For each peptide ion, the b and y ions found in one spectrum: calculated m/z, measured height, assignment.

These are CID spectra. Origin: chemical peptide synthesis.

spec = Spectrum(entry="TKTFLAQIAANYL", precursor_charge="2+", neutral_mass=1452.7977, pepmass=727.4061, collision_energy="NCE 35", peaks=[(230.150, 3.0, "b2+"), (295.165, 12.0, "y2+"), (331.198, 1.0, "b3+"), (331.697, 2.0, "b6++"), (395.727, 1.0, "b7++"), (409.208, 7.0, "y3+"), (478.266, 5.0, "b4+"), (480.245, 10.0, "y4+"), (487.787, 3.0, "b9++"), (523.306, 3.0, "b10++"), (551.282, 19.0, "y5+"), (580.327, 7.0, "b11++"), (591.350, 35.0, "b5+"), (661.859, 100.0, "b12++"), (662.387, 89.0, "b6+"), (664.366, 25.0, "y6+"), (676.882, 7.0, "y12++"), (790.446, 29.0, "b7+"), (792.425, 25.0, "y7+"), (863.462, 21.0, "y8+"), (903.530, 48.0, "b8+"), (974.567, 31.0, "b9+"), (976.546, 8.0, "y9+"), (1045.604, 28.0, "b10+"), (1123.615, 5.0, "y10+"), (1159.647, 27.0, "b11+"), (1224.662, 10.0, "y11+"), (1322.710, 4.0, "b12+")])

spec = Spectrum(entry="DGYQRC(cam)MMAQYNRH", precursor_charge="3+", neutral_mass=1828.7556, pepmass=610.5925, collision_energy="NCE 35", peaks=[(394.694, 11.8, "y6++"), (426.221, 17.7, "y3+"), (456.179, 11.8, "b7++"), (464.178, 17.7, "b4+"), (521.699, 17.7, "b8++"), (525.734, 11.8, "y8++"), (557.217, 100.0, "b9++"), (589.284, 76.5, "y4+"), (620.279, 5.9, "b5+"), (683.800, 11.8, "y10++"), (702.778, 11.8, "b11++"), (717.343, 29.4, "y5+"), (747.829, 17.7, "y11++"), (780.309, 11.8, "b6+"), (788.380, 29.4, "y6+"), (829.361, 11.8, "y12++"), (837.850, 29.4, "b13++"), (911.350, 11.8, "b7+"), (919.420, 5.9, "y7+")])

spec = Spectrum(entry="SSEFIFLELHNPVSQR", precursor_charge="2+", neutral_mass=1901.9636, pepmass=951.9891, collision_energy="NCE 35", peaks=[(303.178, 5.0, "y2+"), (304.114, 2.0, "b3+"), (390.210, 13.0, "y3+"), (451.182, 7.0, "b4+"), (475.762, 5.0, "y8++"), (489.278, 3.0, "y4+"), (540.283, 2.0, "y9++"), (564.266, 9.0, "b5+"), (586.331, 78.0, "y5+"), (596.825, 5.0, "y10++"), (659.327, 1.0, "b11++"), (670.359, 27.0, "y11++"), (700.374, 99.0, "y6+"), (707.854, 2.0, "b12++"), (711.335, 10.0, "b6+"), (726.902, 7.0, "y12++"), (757.388, 3.0, "b13++"), (800.904, 26.0, "b14++"), (824.419, 10.0, "b7+"), (837.433, 100.0, "y7+"), (864.933, 3.0, "b15++"), (908.473, 7.0, "y15++"), (1066.546, 10.0, "b9+"), (1079.559, 51.0, "y9+"), (1192.643, 28.0, "y10+"), (1203.604, 25.0, "b10+"), (1317.647, 23.0, "b11+"), (1339.712, 29.0, "y11+"), (1414.700, 1.0, "b12+"), (1452.796, 2.0, "y12+"), (1513.769, 6.0, "b13+"), (1600.801, 2.0, "b14+"), (1728.907, 2.0, "y14+")])

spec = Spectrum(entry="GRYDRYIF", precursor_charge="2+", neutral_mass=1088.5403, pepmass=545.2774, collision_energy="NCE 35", peaks=[(166.086, 8.0, "y1+"), (214.130, 11.0, "b2+"), (279.170, 5.0, "y2+"), (299.671, 1.0, "y4++"), (324.664, 45.0, "b5++"), (357.184, 2.0, "y5++"), (377.193, 6.0, "b3+"), (406.196, 45.0, "b6++"), (438.716, 2.0, "y6++"), (442.234, 4.0, "y3+"), (462.738, 64.0, "b7++"), (492.220, 100.0, "b4+"), (516.767, 52.0, "y7++"), (598.335, 64.0, "y4+"), (648.321, 5.0, "b5+"), (713.362, 7.0, "y5+"), (811.385, 3.0, "b6+"), (876.425, 29.0, "y6+"), (924.469, 1.0, "b7+")])

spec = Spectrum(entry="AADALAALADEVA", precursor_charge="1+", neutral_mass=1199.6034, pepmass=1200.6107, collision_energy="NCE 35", peaks=[(584.304, 2.0, "b7+"), (697.388, 8.0, "b8+"), (768.425, 8.0, "b9+"), (883.452, 6.0, "b10+"), (1012.495, 36.0, "b11+"), (1111.563, 100.0, "b12+")])

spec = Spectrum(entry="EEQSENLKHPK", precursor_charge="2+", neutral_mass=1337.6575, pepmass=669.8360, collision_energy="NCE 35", peaks=[(244.166, 83.3, "y2+"), (368.727, 33.3, "y6++"), (381.224, 50.0, "y3+"), (540.793, 16.7, "y9++"), (596.783, 83.3, "b10++"), (603.226, 33.3, "b5+"), (605.315, 100.0, "y10++"), (622.404, 33.3, "y5+"), (736.446, 33.3, "y6+"), (830.353, 33.3, "b7+"), (952.521, 33.3, "y8+"), (958.448, 33.3, "b8+"), (1095.506, 33.3, "b9+")])

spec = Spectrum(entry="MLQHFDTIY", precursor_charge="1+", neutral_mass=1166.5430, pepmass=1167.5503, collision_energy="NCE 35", peaks=[(510.249, 7.0, "b4+"), (511.240, 3.0, "y4+"), (657.318, 17.0, "b5+"), (772.345, 19.0, "b6+"), (795.367, 11.0, "y6+"), (873.392, 28.0, "b7+"), (923.426, 3.0, "y7+"), (986.476, 100.0, "b8+")])

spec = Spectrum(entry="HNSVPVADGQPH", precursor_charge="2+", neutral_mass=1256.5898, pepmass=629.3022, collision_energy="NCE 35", peaks=[(252.109, 19.0, "b2+"), (253.130, 25.0, "y2+"), (312.640, 4.0, "y6++"), (339.141, 6.0, "b3+"), (381.188, 2.0, "y3+"), (410.701, 4.0, "y8++"), (438.210, 44.0, "y4+"), (439.212, 10.0, "b9++"), (460.235, 2.0, "y9++"), (535.262, 11.0, "b5+"), (551.767, 16.0, "b11++"), (553.237, 12.0, "y5+"), (560.773, 12.0, "y11++"), (624.274, 2.0, "y6+"), (634.331, 2.0, "b6+"), (705.368, 5.0, "b7+"), (723.342, 3.0, "y7+"), (820.395, 100.0, "y8+"), (877.416, 5.0, "b9+"), (919.463, 9.0, "y9+"), (1005.475, 40.0, "b10+"), (1006.495, 47.0, "y10+"), (1102.528, 5.0, "b11+"), (1120.538, 12.0, "y11+")])

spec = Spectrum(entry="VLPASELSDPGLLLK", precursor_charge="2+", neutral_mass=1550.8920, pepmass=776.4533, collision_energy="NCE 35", peaks=[(373.281, 2.0, "y3+"), (597.324, 3.0, "b6+"), (640.439, 17.0, "y6+"), (670.377, 100.0, "y13++"), (710.408, 6.0, "b7+"), (726.919, 1.0, "y14++"), (755.466, 8.0, "y7+"), (797.440, 3.0, "b8+"), (842.498, 11.0, "y8+"), (912.467, 7.0, "b9+"), (955.582, 6.0, "y9+"), (1084.625, 3.0, "y10+"), (1171.657, 4.0, "y11+"), (1179.626, 2.0, "b12+"), (1292.710, 2.0, "b13+"), (1339.747, 3.0, "y13+"), (1405.794, 2.0, "b14+")])

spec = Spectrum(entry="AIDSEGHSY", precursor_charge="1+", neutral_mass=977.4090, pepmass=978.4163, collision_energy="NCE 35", peaks=[(406.172, 12.0, "y3+"), (463.194, 14.0, "y4+"), (516.230, 2.0, "b5+"), (573.251, 2.0, "b6+"), (592.236, 6.0, "y5+"), (679.268, 32.0, "y6+"), (710.310, 92.0, "b7+"), (794.295, 23.0, "y7+"), (797.342, 100.0, "b8+"), (907.379, 2.0, "y8+")])

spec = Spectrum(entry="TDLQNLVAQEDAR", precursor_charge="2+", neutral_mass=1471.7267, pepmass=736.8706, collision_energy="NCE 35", peaks=[(246.156, 6.0, "y2+"), (330.166, 2.0, "b3+"), (361.183, 5.0, "y3+"), (458.225, 5.0, "b4+"), (490.226, 16.0, "y4+"), (572.267, 9.0, "b5+"), (618.284, 25.0, "y5+"), (628.833, 13.0, "y11++"), (685.352, 28.0, "b6+"), (686.347, 3.0, "y12++"), (689.321, 100.0, "y6+"), (784.420, 35.0, "b7+"), (788.390, 65.0, "y7+"), (855.457, 13.0, "b8+"), (901.474, 14.0, "y8+"), (983.516, 10.0, "b9+"), (1015.517, 23.0, "y9+"), (1112.558, 6.0, "b10+"), (1143.575, 5.0, "y10+"), (1227.585, 7.0, "b11+"), (1298.622, 3.0, "b12+")])